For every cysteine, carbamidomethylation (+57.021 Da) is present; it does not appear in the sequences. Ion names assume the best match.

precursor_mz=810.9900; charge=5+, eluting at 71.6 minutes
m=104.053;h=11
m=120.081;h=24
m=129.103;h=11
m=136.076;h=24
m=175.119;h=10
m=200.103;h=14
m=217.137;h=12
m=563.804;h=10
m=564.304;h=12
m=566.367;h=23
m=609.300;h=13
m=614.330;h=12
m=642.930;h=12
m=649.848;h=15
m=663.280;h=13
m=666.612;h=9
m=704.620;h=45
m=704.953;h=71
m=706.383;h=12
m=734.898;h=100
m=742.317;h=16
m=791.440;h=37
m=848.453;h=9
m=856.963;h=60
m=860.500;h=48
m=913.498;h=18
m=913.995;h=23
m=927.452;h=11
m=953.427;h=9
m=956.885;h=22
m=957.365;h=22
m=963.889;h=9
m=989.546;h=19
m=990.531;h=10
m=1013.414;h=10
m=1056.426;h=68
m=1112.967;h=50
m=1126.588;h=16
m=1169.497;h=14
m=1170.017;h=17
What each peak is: y1 175.119; y7 860.500; y8 989.546; y9 1126.588; y9²⁺ 563.804; y10²⁺ 614.330; y11²⁺ 649.848; y12²⁺ 706.383; y13²⁺ 734.898; y14²⁺ 791.440; y15²⁺ 856.963; y16²⁺ 913.498; b2 200.103; b6 663.280; b19²⁺ 1056.426; b19³⁺ 704.620; b20²⁺ 1112.967; b20³⁺ 742.317; b21²⁺ 1169.497; y15-NH3²⁺ 848.453; imm M 104.053; imm F 120.081; y9²⁺ iso1 564.304; b19³⁺ iso1 704.953; y16²⁺ iso1 913.995
Putative peptide: AQPNHDPNTHHCLCGADADLIMLGLATHEPNFTIIR selected as M+1 - 90%
Elemental formula: C173H269N53O54S3
Theoretical neutral mass: 4048.9095 Da
Backbone bonds with an ion: 14 of 35
Source protein: 5'-3' exoribonuclease 2 (XRN2, Q9H0D6)
Location: 217-252
Organism: Homo sapiens
Neutral mass: 4049.914 Da (M+1 peak)
Residues the ladder does not order: A1-Q2, P3-D6, P7-D19, P30-I35

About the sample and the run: Origin (species): Homo sapiens. Conditions of this sample: tag: FLAG. For digestion, trypsin was used. How were the ions fragmented? By HCD.